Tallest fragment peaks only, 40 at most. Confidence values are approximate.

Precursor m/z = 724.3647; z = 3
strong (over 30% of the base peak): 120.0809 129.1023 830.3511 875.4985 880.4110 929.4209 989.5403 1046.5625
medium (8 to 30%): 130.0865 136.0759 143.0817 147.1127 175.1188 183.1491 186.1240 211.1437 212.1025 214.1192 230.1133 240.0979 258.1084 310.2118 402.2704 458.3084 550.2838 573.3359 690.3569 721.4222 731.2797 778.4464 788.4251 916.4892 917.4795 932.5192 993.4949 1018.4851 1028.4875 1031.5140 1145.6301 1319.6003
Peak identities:
- y1, 175.12
- y4, 458.31
- y5, 573.34
- y7, 788.43
- y9, 916.49
- y10, 1031.51
- b8, 880.41
- b9, 993.49
- F immonium, 120.08
First choice: GLLHSDQELFN[Deamidated]GASQDALVR
Confidence: 90%
Runners-up: none
PTMs: deamidation on N11
Molecular formula: C93H147N27O33
Backbone bonds with an ion: 8 of 19
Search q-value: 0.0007
Measured neutral mass: 2170.072 Da
Residues whose order the peaks leave open: G1-E8, G12-A13, S14-Q15, A17-V19

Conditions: The specimen is from Brachypodium distachyon. The sample: material: leaf; health: healthy; extract: co-immunoprecipitation eluate, in-gel trypsin digest. Protease for the digest: trypsin. Spectra from Q Exactive HF. The peak lists were processed by MaxQuant, which moves fragments of known charge to their 1+ m/z.